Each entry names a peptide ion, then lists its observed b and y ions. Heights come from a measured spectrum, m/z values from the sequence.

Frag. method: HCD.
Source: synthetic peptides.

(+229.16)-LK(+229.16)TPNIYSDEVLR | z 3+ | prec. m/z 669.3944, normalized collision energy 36
175.119 ... 78 y1
288.203 ... 6 y2
343.254 ... 25 b1
350.760 ... 29 b2++
401.284 ... 60 b3++
506.831 ... 95 b5++
516.314 ... 69 y4
563.373 ... 60 b6++
631.341 ... 6 y5
644.905 ... 31 b7++
688.421 ... 16 b8++
700.512 ... 8 b2
718.373 ... 35 y6
745.935 ... 100 b9++
810.456 ... 97 b10++
832.464 ... 25 y12++
859.990 ... 31 b11++
881.436 ... 58 y7
916.532 ... 22 b12++
994.520 ... 19 y8
1012.656 ... 5 b5
1108.563 ... 13 y9
1125.740 ... 3 b6
1205.616 ... 54 y10
1306.664 ... 13 y11
1619.905 ... 2 b10

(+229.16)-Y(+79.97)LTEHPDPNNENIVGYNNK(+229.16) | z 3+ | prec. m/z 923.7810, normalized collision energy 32
376.276 ... 22 y1
473.200 ... 7 b1
477.220 ... 25 b5++
490.319 ... 15 y2
583.260 ... 89 b7++
586.284 ... 5 b2
604.362 ... 26 y3
631.786 ... 3 b8++
687.332 ... 7 b3
688.808 ... 13 b9++
745.829 ... 13 b10++
767.425 ... 17 y4
802.915 ... 21 y12++
810.351 ... 20 b11++
816.374 ... 38 b4
824.446 ... 100 y5
867.372 ... 53 b12++
908.955 ... 18 y14++
953.433 ... 60 b5
973.448 ... 15 b14++
1036.599 ... 13 y7
1150.642 ... 16 y8
1165.513 ... 38 b7
1279.684 ... 5 y9
1393.727 ... 6 y10
1604.823 ... 13 y12

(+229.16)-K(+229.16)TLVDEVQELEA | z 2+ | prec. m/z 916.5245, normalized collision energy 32
219.098 ... 3 y2
332.182 ... 3 y3
572.853 ... 64 b6++
587.428 ... 7 b1
589.283 ... 1 y5
622.387 ... 49 b7++
686.416 ... 81 b8++
688.476 ... 3 b2
750.937 ... 100 b9++
801.560 ... 4 b3
807.479 ... 16 b10++
872.001 ... 9 b11++
900.628 ... 5 b4
1015.655 ... 9 b5
1144.698 ... 10 b6
1243.766 ... 9 b7
1371.825 ... 3 b8
1500.867 ... 2 b9